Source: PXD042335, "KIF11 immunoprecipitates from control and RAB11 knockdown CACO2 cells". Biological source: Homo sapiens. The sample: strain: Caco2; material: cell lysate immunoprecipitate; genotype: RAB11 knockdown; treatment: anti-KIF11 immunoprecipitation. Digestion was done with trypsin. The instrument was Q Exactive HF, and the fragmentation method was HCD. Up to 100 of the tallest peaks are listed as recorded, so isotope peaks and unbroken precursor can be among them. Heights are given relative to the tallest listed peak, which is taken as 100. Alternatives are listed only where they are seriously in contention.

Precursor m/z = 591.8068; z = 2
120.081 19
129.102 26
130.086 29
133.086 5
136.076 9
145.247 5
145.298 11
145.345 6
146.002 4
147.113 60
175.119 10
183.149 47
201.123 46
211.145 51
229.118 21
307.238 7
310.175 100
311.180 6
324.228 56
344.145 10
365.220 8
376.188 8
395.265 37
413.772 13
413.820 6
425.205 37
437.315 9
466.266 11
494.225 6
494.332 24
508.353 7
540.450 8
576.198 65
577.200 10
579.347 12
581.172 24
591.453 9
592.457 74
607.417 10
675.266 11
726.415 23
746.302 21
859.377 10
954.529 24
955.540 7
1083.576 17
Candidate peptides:
* LPLLAVC(triox)DYK, 0.90
Calculated monoisotopic mass: 1181.6002 Da
Precursor error: -1.0 ppm
Share of listed intensity explained: 61%
Cleavages seen: 8 of 9
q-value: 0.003
Species: Homo sapiens
Assignments: 129.10 is y1-18; 130.09 is y1-17; 136.08 is Imm-Y; 147.11 is y1; 183.15 is a2; 211.15 is b2; 310.18 is y2; 311.18 is y2 M+1; 324.23 is b3; 395.27 is PLLA internal; 425.21 is y3; 437.32 is b4; 494.33 is PLLAV internal; 508.35 is b5; 576.20 is y4; 577.20 is y4 M+1; 607.42 is b6; 675.27 is y5; 746.30 is y6; 859.38 is y7